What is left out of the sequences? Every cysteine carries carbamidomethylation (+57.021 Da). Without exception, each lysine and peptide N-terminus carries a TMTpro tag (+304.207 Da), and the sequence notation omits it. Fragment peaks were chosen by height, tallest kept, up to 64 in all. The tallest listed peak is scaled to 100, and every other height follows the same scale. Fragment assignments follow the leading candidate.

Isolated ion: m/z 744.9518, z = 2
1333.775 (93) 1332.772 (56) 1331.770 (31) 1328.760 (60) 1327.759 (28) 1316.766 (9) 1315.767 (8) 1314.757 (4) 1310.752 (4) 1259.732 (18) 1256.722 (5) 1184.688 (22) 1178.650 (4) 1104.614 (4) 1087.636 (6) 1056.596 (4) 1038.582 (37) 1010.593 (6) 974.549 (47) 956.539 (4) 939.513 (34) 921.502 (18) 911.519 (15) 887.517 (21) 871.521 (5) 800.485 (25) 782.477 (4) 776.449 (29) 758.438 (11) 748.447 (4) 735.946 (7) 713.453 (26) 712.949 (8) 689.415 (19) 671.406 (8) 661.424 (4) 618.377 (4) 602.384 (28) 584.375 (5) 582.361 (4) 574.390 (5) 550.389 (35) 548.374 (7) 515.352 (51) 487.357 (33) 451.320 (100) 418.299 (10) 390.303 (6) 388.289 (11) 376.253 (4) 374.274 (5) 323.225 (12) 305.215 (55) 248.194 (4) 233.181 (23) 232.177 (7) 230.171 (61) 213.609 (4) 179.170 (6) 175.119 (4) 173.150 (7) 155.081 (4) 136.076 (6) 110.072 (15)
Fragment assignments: 451.320 = y1, 550.389 = y2, 713.453 = y3, 800.485 = y4, 887.517 = y5, 974.549 = y6, 1087.636 = y7, 515.352 = b2, 602.384 = b3, 689.415 = b4, 776.449 = b5, 939.513 = b6, 1038.582 = b7, 782.477 = y4-H2O, 956.539 = y6-H2O, 584.375 = b3-H2O, 671.406 = b4-H2O, 758.438 = b5-H2O, 921.502 = b6-H2O, 374.274 = a1, 487.357 = a2, 574.390 = a3, 661.424 = a4, 911.519 = a6, 1010.593 = a7, 735.946 = prec-H2O(2+), 136.076 = imm(Y), 305.215 = tag ion
Putative peptide: PISSSYVK [very high, 99%]
Modified residues: only the fixed ones
Molecular formula: C56[13C]14H115N11[15N]4O19
Calculated monoisotopic mass: 1487.8845 Da
Cleavages seen: 7 of 7
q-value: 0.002
Protein's organism: Homo sapiens

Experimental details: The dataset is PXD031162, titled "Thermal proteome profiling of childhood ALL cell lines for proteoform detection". The sample analysed here came from Homo sapiens. Sample conditions: material: cells; health: childhood B cell precursor acute lymphoblastic leukemia; extract: soluble protein after heat treatment; fraction: 55. Enzyme: trypsin. Instrument used: Q Exactive HF. Fragmentation used: HCD.